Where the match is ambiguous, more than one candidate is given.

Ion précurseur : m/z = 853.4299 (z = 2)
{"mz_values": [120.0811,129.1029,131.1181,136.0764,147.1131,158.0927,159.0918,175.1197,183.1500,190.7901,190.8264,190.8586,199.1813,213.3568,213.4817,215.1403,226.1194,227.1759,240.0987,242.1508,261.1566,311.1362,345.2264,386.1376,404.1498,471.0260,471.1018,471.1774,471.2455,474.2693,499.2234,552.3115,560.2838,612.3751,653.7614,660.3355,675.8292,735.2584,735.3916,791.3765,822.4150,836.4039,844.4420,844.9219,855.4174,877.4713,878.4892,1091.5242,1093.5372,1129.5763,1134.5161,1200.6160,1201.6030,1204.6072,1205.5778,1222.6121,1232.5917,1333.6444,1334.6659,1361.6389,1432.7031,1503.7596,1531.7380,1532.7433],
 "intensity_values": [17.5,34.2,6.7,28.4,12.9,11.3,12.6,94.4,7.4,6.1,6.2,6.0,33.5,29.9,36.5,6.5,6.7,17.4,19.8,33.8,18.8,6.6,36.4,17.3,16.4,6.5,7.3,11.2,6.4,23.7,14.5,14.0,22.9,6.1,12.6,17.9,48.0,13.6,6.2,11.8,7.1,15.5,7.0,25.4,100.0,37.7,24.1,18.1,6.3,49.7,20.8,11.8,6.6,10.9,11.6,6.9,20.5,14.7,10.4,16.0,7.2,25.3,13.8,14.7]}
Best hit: LIEQAPIQMGEEAVR, carrying a sodium ion in place of a proton (+21.982 Da) at an undetermined site
Posterior probability: 0.90
From protein: Telomere-associated protein RIF1 (RIF1, Q5UIP0)
Location: 169-183
Protein's organism: Homo sapiens
Annotation: y1 at 175.1197 | y3 at 345.2264 | y4 at 474.2693 | y6 at 660.3355 | y7 at 791.3765 | y10 at 1129.5763 | y11 at 1200.6160 | b2 at 227.1759 | b11 at 1232.5917 | b12 at 1361.6389 | b13 at 1432.7031 | b14 at 1531.7380 | y1-NH3 at 158.0927 | a2 at 199.1813 | a11 at 1204.6072 | a12 at 1333.6444 | a14 at 1503.7596 | parent-H2O²⁺ at 844.4420 | parent-NH3²⁺ at 844.9219 | b14 iso1 at 1532.7433

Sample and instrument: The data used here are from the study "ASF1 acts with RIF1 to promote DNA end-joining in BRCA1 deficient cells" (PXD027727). This sample is of Homo sapiens origin. Experimental condition: strain: HEK293T; material: cells; genotype: SFB tag knock-in at endogenous RIF1 N-terminus; treatment: bait: SFB-RIF1; extract: chromatin fraction, tandem affinity purification. Proteins were proteolysed with trypsin. Fragmentation was carried out by HCD, with Q Exactive HF as the instrument.